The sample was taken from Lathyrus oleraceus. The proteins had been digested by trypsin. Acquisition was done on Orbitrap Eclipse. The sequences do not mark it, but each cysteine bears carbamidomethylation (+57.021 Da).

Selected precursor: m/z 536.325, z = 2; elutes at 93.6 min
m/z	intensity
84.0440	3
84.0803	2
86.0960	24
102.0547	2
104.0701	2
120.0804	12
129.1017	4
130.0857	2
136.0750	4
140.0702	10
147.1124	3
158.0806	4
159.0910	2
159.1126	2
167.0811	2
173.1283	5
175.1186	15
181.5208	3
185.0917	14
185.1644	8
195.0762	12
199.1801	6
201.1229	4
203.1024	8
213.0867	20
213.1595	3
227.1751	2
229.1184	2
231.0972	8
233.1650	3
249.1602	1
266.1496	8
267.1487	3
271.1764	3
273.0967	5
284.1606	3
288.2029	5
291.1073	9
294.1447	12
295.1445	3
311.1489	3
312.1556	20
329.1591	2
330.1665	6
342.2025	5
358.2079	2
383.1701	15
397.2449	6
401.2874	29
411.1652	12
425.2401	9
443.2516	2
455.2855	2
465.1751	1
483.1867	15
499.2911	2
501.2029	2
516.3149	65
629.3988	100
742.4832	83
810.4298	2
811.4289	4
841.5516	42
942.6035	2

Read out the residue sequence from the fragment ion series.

The precursor ion at m/z 536.325 carries charge 2+, so its neutral mass is 1070.635 Da.

The y series is read from the C-terminus and starts from water plus a proton (19.018):
y1 175.1186: +156.1008 = R
y2 288.2029: +113.0843 = L/I
y3 401.2874: +113.0845 = L/I
y4 516.3149: +115.0275 = D
y5 629.3988: +113.0839 = L/I
y6 742.4832: +113.0844 = L/I
y7 841.5516: +99.0684 = V
y8 942.6035: +101.0519 = T
Delta (MH+ - last y): 129.04 = E

b series | from N-terminus | start H+ (1.007):
b2 231.0972: +230.0899 = perhaps E + T, or M + V (order unknown)
b3 330.1665: +99.0693 = V
b4 443.2516: +113.0851 = L/I

The match is ETVLLDLLR (calculated mass 1070.634 Da). Note that the steps do not separate L from I.

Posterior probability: 99%
Ions assigned:
84.04  imm E-H2O
86.10  imm L/I
102.05  a1
173.13  internal-TV-CO
175.12  y1
185.16  internal-VL-CO
199.18  internal-LL-CO
201.12  internal-TV
203.10  a2
213.09  b2-H2O
213.16  internal-VL
227.18  internal-LL
229.12  internal-LD
231.10  b2
271.18  y2-NH3
288.20  y2
312.16  b3-H2O
330.17  b3
342.20  internal-LLD
401.29  y3
425.24  b4-H2O
443.25  b4
455.29  internal-LLDL
499.29  y4-NH3
516.31  y4
629.40  y5
742.48  y6
841.55  y7
942.60  y8